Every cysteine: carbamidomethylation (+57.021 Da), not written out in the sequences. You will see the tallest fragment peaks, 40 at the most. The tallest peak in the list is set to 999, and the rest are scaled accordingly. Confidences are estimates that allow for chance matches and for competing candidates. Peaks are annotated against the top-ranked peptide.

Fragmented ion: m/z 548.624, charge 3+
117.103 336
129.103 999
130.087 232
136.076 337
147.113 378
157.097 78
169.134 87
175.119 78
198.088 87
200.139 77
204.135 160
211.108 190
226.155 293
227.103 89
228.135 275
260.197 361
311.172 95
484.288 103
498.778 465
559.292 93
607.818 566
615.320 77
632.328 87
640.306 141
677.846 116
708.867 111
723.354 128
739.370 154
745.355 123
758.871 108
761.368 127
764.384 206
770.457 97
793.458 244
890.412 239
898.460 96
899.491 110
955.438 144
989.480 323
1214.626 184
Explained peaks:
129.103	y1-H2O
130.087	y1-NH3
147.113	y1
200.139	a2
211.108	b2-NH3
226.155	int. PK
228.135	b2
260.197	y2
311.172	b3-H2O
559.292	y9²⁺
607.818	y10²⁺
632.328	y5
708.867	y12²⁺
761.368	y6
764.384	y13-NH3²⁺
890.412	y7
989.480	y8
1214.626	y10
Hits: {"VQTTPKVEEEQDLK": "99%"}
Mods: none | Calculated monoisotopic mass: 1642.8414 Da | Bond coverage: 9 of 13 | Source protein: Formin-binding protein 4 (FNBP4, Q8N3X1) | Location: 514-527 | Neutral mass: 1642.850 Da | Residues the ladder does not order: V1-Q2, E10-D12

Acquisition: Taxonomy: Homo sapiens. Digested with trypsin. Fragmentation mode: HCD.